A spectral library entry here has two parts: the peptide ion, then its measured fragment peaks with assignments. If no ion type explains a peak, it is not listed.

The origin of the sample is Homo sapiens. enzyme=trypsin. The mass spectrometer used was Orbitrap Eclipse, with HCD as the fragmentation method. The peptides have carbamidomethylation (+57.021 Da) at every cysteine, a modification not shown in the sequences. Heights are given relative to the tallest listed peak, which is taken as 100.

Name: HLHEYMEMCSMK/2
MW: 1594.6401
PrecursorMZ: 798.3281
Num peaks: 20
110.071 52 imm(H)
129.102 38 y1-H2O
147.113 15 y1
223.156 100 a2
251.151 97 b2
267.110 17 int. HE
278.153 17 y2
365.187 21 y3
370.200 39 b3-H2O
470.703 31 b7++
525.218 28 y4
656.257 33 y5
673.258 27 y10++
785.299 20 y6
916.338 21 y7
940.403 17 b7
1071.449 15 b8
1079.406 28 y8
1208.449 22 y9
1345.505 29 y10
Confidence in the match: confident, 99%

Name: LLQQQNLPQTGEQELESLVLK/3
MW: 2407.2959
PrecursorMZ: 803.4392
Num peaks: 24
129.102 31 y1-H2O
147.113 41 y1
199.181 51 a2
226.119 86 int. PQ
227.176 31 b2
242.151 40 int. LQ
257.126 33 int. QQ
260.198 53 y2
327.167 41 int. PQT
513.231 41 int. PQTGE
559.384 46 y5
688.422 62 y6
725.394 64 b6
776.915 59 y14-H2O++
777.414 66 y14-NH3++
785.921 63 y14++
786.419 74 y14++ isotope
801.508 80 y7
838.479 100 b7
930.546 69 y8
1058.611 55 y9
1187.643 35 y10
1244.675 68 y11
1345.721 52 y12
Confidence in the match: confident, 99%

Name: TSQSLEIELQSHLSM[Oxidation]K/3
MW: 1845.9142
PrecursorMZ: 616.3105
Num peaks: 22
147.113 38 y1
161.092 56 a2
173.129 89 int. SL-CO
189.087 41 b2
201.124 75 int. SL
215.139 86 int. LE-CO
243.134 47 int. LE
330.164 46 int. SLE
381.182 39 y3
544.775 50 y9++
601.320 76 y10++
631.320 36 y5
656.837 41 y11-H2O++
665.839 61 y11++
718.357 85 y6
765.895 52 y13++
821.416 46 y14-NH3++
829.385 35 y7-NH3
846.415 58 y7
959.501 61 y8
1024.545 60 y9-CH4SO
1088.533 100 y9
Confidence in the match: confident, 99%